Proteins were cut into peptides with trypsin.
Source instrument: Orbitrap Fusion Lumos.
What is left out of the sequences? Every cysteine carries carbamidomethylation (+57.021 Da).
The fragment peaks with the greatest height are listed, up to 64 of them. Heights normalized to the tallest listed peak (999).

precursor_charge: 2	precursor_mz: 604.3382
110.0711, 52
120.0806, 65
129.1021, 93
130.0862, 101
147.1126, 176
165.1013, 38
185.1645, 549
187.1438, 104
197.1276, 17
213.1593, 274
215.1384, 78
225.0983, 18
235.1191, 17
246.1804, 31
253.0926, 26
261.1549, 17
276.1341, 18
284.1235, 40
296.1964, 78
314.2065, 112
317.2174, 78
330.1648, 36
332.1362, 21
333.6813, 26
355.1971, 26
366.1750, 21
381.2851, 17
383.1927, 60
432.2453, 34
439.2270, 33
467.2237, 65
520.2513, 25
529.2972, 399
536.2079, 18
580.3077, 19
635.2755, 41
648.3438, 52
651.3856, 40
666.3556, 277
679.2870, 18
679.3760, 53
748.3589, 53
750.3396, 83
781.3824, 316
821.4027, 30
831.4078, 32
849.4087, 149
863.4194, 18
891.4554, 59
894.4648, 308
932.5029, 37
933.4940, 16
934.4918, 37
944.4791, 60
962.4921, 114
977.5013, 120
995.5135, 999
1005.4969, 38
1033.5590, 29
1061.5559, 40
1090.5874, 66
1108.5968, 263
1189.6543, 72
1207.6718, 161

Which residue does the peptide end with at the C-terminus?
Lysine, written K.

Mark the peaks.
y1 = 147.1126 | y2 = 246.1804 | y3 = 317.2174 | y4 = 432.2453 | y5 = 529.2972 | y6 = 666.3556 | y6++ = 333.6813 | y7 = 781.3824 | y8 = 894.4648 | y9 = 995.5135 | y10 = 1108.5968 | b2 = 213.1593 | b3 = 314.2065 | b6 = 679.3760 | b8 = 891.4554 | b9 = 962.4921 | b10 = 1061.5559 | y1-H2O = 129.1021 | y1-NH3 = 130.0862 | y6-H2O = 648.3438 | y8-NH3++ = 439.2270 | y9-H2O = 977.5013 | y10-H2O = 1090.5874 | b3-H2O = 296.1964 | b9-H2O = 944.4791 | a2 = 185.1645 | a6 = 651.3856 | a9 = 934.4918 | a10 = 1033.5590 | precursor = 1207.6718 | internal LT-CO = 187.1438 | internal LT-H2O = 197.1276 | internal LT = 215.1384 | internal DH-CO = 225.0983 | internal HP = 235.1191 | internal DH = 253.0926 | internal PDA = 284.1235 | internal TLD = 330.1648 | internal LDH = 366.1750 | internal PDAV = 383.1927 | internal TLDH = 467.2237 | H immonium = 110.0711

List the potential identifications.
VLTLDHPDAVK (firm, 99%)

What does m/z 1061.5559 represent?
m/z 1061.5559 is b10: the first 10 residues (VLTLDHPDAV), charge 1+.

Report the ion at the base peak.
m/z 995.5135 = y9; the last 9 residues (TLDHPDAVK), charge 1+.

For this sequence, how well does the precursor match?
m/z (calc) = 604.3377; error = +0.8 ppm.

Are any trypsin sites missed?
None present.